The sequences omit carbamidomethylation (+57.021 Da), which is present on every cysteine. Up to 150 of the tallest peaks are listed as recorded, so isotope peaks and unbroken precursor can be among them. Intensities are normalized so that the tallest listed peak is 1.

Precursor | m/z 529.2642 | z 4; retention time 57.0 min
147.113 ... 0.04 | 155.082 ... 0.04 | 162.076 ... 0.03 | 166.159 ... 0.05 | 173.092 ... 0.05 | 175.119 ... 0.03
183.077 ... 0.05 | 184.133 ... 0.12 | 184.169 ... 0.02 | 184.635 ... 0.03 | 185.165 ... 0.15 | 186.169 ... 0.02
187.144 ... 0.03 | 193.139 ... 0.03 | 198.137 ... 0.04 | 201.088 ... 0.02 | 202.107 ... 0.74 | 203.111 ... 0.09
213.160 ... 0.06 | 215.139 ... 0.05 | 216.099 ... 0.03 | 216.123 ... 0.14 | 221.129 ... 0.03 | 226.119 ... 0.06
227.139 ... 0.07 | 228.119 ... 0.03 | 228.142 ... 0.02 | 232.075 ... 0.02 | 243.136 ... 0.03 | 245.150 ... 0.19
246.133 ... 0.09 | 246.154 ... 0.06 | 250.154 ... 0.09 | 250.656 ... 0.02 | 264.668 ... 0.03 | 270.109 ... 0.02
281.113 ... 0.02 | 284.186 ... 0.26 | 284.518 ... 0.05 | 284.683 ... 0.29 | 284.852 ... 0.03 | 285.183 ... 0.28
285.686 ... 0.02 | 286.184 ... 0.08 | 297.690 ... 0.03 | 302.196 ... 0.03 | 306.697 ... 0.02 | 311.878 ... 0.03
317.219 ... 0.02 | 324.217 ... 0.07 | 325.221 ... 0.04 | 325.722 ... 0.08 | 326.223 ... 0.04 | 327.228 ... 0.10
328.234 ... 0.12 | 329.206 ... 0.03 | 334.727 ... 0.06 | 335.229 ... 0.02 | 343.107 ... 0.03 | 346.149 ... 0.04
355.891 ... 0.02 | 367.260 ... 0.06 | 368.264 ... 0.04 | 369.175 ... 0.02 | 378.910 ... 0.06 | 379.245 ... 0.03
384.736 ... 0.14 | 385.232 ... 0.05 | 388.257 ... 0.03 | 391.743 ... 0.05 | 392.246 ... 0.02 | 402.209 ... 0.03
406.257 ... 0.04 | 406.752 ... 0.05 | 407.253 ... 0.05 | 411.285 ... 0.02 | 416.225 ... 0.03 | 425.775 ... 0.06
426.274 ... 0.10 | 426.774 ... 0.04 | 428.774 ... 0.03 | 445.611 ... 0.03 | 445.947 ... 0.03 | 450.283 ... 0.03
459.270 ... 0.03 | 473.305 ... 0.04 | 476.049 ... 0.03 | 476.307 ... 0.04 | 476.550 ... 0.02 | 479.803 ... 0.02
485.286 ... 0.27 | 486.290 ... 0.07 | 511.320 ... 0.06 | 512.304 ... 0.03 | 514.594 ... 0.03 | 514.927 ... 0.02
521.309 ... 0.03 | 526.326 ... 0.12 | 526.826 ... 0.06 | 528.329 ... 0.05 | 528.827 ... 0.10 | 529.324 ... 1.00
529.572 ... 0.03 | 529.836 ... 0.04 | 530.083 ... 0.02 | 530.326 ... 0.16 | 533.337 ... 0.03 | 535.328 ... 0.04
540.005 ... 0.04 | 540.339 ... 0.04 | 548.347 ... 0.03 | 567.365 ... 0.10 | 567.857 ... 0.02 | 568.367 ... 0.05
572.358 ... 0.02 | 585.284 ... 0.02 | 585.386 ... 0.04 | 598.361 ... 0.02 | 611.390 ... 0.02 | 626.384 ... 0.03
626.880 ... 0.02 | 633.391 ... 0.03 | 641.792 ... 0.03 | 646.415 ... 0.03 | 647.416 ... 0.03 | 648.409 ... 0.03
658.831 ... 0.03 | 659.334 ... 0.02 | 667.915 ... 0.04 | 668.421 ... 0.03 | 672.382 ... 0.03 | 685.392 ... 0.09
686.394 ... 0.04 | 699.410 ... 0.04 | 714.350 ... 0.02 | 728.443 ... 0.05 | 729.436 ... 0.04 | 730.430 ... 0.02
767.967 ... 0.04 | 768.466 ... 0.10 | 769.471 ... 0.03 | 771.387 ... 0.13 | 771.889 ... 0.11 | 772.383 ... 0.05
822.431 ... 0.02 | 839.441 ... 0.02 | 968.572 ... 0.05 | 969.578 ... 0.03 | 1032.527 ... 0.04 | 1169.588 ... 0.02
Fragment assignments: 147.113 (y1 +K), 317.219 (y3 +GL), 388.257 (y4 +A), 535.328 (y5 +F), 672.382 (y6 +H), 1032.527 (y9 +SCI), 1169.588 (y10 +H), 658.831 (y11²⁺ +F), 771.387 (y13²⁺ +PQ), 514.594 (y13³⁺), 213.160 (b2 +VL), 714.350 (y12-NH3²⁺), 185.165 (a2), 186.169 (a2+i), 514.927 (y13³⁺+i), 659.334 (y11²⁺+i), 771.889 (y13²⁺+i)
Call: VLEACPQFHSCIHFAGLK
Conf.: fairly confident, 90%
Calculated mass: 2113.0237 Da
Precursor error: +1.9 ppm
Bonds covered: 10 of 17
Protein's organism: Ectocarpus siliculosus
Observed mass: 2113.028 Da

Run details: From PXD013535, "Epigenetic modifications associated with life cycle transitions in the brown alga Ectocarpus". The sample was taken from Ectocarpus siliculosus. Digestion enzyme: trypsin. Tandem mass spectra were obtained on Q Exactive HF-X by means of HCD fragmentation.